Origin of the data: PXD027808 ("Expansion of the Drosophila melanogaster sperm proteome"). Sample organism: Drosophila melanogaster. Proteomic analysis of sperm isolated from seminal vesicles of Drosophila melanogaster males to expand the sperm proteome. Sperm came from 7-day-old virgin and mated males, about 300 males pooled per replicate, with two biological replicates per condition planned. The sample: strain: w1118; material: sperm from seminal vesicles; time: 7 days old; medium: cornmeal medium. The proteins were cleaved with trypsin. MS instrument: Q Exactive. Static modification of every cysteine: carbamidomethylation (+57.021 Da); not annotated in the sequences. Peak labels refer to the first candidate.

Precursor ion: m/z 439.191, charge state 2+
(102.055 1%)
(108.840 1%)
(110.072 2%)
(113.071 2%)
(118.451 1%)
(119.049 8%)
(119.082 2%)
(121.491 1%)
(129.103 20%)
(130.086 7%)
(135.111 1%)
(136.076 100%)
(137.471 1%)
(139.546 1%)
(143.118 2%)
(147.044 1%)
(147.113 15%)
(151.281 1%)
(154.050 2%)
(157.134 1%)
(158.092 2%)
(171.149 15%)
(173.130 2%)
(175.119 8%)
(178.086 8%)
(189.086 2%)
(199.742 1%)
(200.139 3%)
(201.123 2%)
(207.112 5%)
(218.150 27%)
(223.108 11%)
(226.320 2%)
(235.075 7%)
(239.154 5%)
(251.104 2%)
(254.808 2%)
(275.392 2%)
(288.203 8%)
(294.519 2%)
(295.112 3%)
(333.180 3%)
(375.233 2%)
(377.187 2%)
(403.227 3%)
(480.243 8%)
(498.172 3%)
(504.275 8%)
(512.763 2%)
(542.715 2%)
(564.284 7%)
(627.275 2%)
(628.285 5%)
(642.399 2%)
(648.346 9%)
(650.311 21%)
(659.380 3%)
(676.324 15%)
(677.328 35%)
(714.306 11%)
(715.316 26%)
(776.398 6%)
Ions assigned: 147.113 = y1 +K; 218.150 = y2 +A; 333.180 = y3 +D; 480.243 = y4 +F; 627.275 = y5 +M[+15.9949]; 714.306 = y6 +S; 251.104 = b2 +YS; 129.103 = y1-18; 130.086 = y1-17; 200.139 = y2-18; 201.123 = y2-17; 650.311 = y6-64; 223.108 = a2; 235.075 = int(SM[+15.9949]); 295.112 = int(M[+15.9949]F); 136.076 = immonium Y
Candidates: {"YSM[+15.9949]FDAK": 0.99}
Mods: oxidation on M3 | Chemical formula: C39H56N8O13S | Calculated mass: 876.3688 Da | Cleavages seen: 6 of 6 | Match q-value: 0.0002 | Protein: Dynein, axonemal, heavy chain 3, isoform D (Dnah3, Q9VZ77) | Location: 653-659 | Protein's organism: Drosophila melanogaster | Observed mass: 876.367 Da